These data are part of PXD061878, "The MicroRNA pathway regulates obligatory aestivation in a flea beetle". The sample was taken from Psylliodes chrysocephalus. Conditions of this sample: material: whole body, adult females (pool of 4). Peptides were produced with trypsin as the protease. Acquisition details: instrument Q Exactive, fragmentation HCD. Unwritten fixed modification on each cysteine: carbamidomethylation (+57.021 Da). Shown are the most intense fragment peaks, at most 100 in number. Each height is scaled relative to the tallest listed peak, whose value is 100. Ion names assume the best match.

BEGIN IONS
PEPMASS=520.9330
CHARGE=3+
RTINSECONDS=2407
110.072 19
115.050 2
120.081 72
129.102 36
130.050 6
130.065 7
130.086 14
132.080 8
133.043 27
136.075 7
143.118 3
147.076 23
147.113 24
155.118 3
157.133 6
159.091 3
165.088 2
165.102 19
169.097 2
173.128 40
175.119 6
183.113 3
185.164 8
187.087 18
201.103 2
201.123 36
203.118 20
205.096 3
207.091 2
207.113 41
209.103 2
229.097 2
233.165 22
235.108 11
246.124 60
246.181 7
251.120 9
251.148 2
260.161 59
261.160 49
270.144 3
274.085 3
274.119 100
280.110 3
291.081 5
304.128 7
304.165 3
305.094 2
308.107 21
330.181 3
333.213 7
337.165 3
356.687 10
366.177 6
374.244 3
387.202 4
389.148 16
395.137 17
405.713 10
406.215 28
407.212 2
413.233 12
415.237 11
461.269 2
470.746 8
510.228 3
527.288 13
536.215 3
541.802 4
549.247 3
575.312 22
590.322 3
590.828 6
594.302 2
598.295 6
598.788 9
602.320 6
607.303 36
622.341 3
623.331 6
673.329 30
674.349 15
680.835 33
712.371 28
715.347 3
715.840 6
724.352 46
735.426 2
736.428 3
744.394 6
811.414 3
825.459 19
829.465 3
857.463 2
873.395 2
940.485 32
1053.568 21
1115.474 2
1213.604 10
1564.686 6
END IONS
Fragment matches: {"y1": 147.11, "y2": 246.18, "y3": 333.21, "y4": 461.27, "y5": 575.31, "y6": 712.37, "y6++": 356.69, "y7": 825.46, "y7++": 413.23, "y8": 940.49, "y8++": 470.75, "y9": 1053.57, "y9++": 527.29, "y10": 1213.60, "y10++": 607.30, "y11++": 680.84, "y12++": 724.35, "b2": 201.12, "y1-H2O": 129.10, "y1-NH3": 130.09, "y10-H2O++": 598.30, "y10-NH3++": 598.79, "y12-H2O++": 715.35, "y12-NH3++": 715.84, "b2-H2O": 183.11, "b3-H2O": 330.18, "a2": 173.13, "int(DLH)": 366.18, "int(CLD)": 389.15, "int(SFC)": 395.14, "int(FCLD)": 536.22, "Imm-H": 110.07, "Imm-F": 120.08, "Imm-C(cam)": 133.04}
Shortlist:
- ISFCLDLHNQSVK - 0.99
Modifications: only the fixed ones
Molecular formula: C68H109N19O21S
Calculated monoisotopic mass: 1559.7766 Da
Share of listed intensity explained: 47%
Bonds covered: 12 of 12
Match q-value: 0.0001
Source protein: PCI domain-containing protein (PSYICH_LOCUS8796, A0A9P0CZE2)
Position in protein: 436-448
Precursor neutral mass: 1559.777 Da